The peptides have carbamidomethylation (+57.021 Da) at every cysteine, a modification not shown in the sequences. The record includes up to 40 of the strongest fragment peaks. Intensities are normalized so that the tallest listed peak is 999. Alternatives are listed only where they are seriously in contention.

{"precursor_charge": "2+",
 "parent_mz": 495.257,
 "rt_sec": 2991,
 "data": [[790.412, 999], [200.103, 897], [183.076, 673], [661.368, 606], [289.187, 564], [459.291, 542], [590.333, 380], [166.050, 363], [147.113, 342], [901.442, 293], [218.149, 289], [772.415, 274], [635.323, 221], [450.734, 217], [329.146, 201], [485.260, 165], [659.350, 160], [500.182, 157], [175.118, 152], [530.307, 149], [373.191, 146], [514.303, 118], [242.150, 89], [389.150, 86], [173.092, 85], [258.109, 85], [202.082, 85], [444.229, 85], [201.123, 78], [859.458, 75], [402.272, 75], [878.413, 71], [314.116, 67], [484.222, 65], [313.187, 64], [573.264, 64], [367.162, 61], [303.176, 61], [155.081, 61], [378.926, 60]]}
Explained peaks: y(1) at 147.113 | y(2) at 218.149 | y(3) at 289.187 | y(4) at 402.272 | y(5) at 459.291 | y(6) at 590.333 | y(7) at 661.368 | y(8) at 790.412 | b(2) at 200.103 | b(3) at 329.146 | y(2)-NH3 at 201.123 | y(9)-NH3 at 901.442 | y(9)-H2O++ at 450.734 | b(2)-NH3 at 183.076 | int GIA at 242.150 | int QE at 258.109 | int GIAA at 313.187 | int AMGI at 373.191 | int EAMG at 389.150
Proposed peptide: AQEAMGIAAK
Posterior probability: 99%
Theoretical neutral mass: 988.5012 Da; Share of listed intensity explained: 72%; Backbone bonds with an ion: 8 of 9; Taxon: Bdellovibrio bacteriovorus; Precursor neutral mass: 988.499 Da

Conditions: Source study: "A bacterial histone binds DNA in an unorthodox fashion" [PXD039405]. Experimental condition: organism: Bdellovibrio bacteriovorus; material: cells; extract: whole cell extract; method: Q Exactive, HCD, 120 min gradient. The enzyme used for digestion was trypsin. The method of fragmentation was HCD.